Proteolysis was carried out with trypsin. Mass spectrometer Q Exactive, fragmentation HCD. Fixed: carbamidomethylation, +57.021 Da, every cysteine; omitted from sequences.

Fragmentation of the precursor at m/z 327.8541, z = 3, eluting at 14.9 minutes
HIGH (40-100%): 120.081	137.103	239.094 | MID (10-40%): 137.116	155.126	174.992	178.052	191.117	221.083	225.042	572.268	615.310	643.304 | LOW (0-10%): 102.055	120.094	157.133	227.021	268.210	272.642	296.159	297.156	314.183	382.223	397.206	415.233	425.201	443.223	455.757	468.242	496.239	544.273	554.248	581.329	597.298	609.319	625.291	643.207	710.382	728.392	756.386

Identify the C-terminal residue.
Lysine (K).

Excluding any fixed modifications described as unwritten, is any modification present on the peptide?
Yes, record a heavy SILAC label on R3 and a heavy SILAC label on K8.

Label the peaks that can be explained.
155.126 -> y1+; 268.210 -> y2+; 382.223 -> y6++; 455.757 -> y7++; 643.304 -> b5+; 137.116 -> y1-H2O+; 625.291 -> b5-H2O+; 191.117 -> a2+; 615.310 -> a5+; 425.201 -> internal R[+10.0083]EE; 443.223 -> internal FR[+10.0083]E; 496.239 -> internal R[+10.0083]EEA; 572.268 -> internal FR[+10.0083]EE; 102.055 -> immonium E; 120.081 -> immonium F

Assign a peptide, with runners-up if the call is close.
AFR[+10.0083]EEAIK[+8.0142], probability 99%

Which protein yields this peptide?
X-ray repair cross-complementing protein 5 (XRCC5, P13010), residues 641 to 648.

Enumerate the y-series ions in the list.
y1, y2, y6 and y7.

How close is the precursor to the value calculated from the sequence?
Taking 327.8543 as the calculated m/z, the error equals -0.5 ppm.

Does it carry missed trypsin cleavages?
Zero missed sites.